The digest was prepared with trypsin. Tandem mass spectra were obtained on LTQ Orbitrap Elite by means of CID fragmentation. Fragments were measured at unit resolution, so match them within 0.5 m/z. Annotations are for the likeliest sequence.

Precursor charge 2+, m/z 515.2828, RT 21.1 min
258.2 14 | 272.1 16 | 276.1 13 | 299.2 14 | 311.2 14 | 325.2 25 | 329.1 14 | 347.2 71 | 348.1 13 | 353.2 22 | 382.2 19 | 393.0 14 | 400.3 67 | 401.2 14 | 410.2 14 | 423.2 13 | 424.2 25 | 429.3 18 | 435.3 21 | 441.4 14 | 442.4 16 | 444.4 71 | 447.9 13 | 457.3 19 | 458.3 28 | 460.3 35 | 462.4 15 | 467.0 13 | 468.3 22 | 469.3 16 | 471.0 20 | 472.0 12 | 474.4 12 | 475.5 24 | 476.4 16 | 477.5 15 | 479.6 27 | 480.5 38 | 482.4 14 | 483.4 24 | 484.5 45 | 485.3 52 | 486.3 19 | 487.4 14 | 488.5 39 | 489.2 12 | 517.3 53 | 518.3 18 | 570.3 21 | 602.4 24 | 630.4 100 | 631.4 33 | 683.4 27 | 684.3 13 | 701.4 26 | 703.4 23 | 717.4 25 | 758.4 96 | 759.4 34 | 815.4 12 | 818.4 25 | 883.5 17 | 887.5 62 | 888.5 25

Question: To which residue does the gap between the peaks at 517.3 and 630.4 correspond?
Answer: A residue mass of 113.1, that of leucine or isoleucine (L/I), matches the observed gap of 113.1.

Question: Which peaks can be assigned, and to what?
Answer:
y2 276.1
y3 347.2
y4 460.3
y5 517.3
y6 630.4
y7 701.4
y8 758.4
y9 887.5
y9^2 444.4
b3 272.1
b4 329.1
b5 400.3
b7 570.3
b8 683.4
b10 883.5
b4-H2O 311.2
b5-H2O 382.2
b5 iso1 401.2
y5 iso1 518.3
y6 iso1 631.4
b8 iso1 684.3
y8 iso1 759.4
y9 iso1 888.5

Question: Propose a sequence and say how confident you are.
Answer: AAEGAIGIAEK
Estimated probability: 0.99
Lower-ranked matches: none